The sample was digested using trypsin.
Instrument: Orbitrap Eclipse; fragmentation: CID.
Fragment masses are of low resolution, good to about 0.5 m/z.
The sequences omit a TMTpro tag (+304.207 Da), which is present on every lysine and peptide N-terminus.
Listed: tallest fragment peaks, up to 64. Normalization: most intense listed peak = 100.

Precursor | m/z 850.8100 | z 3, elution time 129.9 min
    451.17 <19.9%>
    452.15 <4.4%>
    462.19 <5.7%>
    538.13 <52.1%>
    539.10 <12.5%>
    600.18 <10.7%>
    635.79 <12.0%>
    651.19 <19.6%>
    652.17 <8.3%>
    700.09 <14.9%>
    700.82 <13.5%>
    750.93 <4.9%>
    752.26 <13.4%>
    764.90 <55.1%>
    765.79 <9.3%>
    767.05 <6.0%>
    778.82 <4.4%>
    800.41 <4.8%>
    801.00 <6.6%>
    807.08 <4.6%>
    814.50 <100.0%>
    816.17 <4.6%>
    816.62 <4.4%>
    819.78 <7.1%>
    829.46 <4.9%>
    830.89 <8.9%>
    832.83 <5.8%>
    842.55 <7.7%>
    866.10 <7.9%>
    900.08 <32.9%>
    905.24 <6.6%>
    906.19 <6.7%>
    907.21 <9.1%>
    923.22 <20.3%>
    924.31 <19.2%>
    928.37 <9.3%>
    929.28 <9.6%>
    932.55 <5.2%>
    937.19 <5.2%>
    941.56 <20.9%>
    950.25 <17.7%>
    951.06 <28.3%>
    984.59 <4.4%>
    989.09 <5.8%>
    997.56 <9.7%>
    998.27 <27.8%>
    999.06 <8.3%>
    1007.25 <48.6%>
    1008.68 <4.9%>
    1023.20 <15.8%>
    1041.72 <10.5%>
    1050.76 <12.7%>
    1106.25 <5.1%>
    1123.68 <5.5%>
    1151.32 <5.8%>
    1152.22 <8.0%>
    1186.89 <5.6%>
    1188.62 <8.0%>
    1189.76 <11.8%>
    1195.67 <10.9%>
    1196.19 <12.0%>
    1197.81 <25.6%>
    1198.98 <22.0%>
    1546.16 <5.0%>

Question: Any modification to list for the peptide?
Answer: None to report.

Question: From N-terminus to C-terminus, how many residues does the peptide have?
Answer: 15 amino acid residues.

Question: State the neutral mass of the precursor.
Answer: It comes to 2549.408 Da, via (m/z − 1.00728) × 3.

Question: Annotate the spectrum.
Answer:
ion	m/z
y1	451.17
y2	538.13
y3	651.19
y4	752.26
y6	923.22
y8	1151.32
y14 2+	907.21
b5 2+	600.18
b6 2+	635.79
b7 2+	700.09
b8 2+	764.90
b11 2+	900.08
b12 2+	950.25
b13 2+	1007.25
b14 2+	1050.76
y12 2+ or b9 2+	814.50
y1 isotope	452.15
y2 isotope	539.10
y3 isotope	652.17

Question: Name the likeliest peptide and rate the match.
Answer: KGEEFAEEVGNTISK, almost certain, 99%

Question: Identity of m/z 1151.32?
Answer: Ion: y8. m/z: 1151.32. Corresponds to the last 8 residues (EVGNTISK), charge 1+.